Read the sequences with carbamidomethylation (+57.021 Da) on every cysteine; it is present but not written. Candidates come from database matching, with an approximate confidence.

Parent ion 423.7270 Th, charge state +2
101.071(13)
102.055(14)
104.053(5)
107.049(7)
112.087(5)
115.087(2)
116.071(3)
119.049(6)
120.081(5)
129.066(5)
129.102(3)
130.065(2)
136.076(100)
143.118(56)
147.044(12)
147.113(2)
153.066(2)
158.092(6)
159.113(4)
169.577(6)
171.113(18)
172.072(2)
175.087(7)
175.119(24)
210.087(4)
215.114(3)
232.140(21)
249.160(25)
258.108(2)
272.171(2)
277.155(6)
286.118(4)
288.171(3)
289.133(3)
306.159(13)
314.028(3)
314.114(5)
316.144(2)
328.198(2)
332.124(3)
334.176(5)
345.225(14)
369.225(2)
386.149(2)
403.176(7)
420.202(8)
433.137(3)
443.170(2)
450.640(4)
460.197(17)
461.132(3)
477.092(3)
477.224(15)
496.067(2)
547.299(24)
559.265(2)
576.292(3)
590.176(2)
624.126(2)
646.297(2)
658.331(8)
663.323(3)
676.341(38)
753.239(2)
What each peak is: 175.119 y(1) | 232.140 y(2) | 345.225 y(3) | 547.299 y(4) | 676.341 y(5) | 171.113 b(2) | 158.092 y(1)-NH3 | 215.114 y(2)-NH3 | 328.198 y(3)-NH3 | 658.331 y(5)-H2O | 143.118 a(2) | 102.055 immonium E | 112.087 immonium R-NH3
Best hit: GLEW[Oxidation]IGR
Certainty: 0.90
Next best: n/a
Mods: oxidation on W4
Calculated mass: 845.4396 Da
Mass error: -0.1 ppm
Bonds covered: 5 of 6
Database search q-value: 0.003
Residues the ladder does not order: G1-L2

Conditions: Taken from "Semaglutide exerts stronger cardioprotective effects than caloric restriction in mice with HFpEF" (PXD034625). Taxon: Mus musculus. Aged female mice were fed a high-fat diet with angiotensin II infusion to model HFpEF, then treated with semaglutide, vehicle or pair feeding, and compared with chow controls. Left ventricle and plasma proteomes were measured. Proteins from plasma digested with trypsin, peptides fractionated offline (Dionex Ultimate 3000), separated by Easy-nLC 1200 and measured on Orbitrap Exploris 480 or Q Exactive HF; DDA library runs, DIA for samples. Conditions of this sample: material: blood plasma. The sample was digested using trypsin. The spectra were recorded with HCD fragmentation.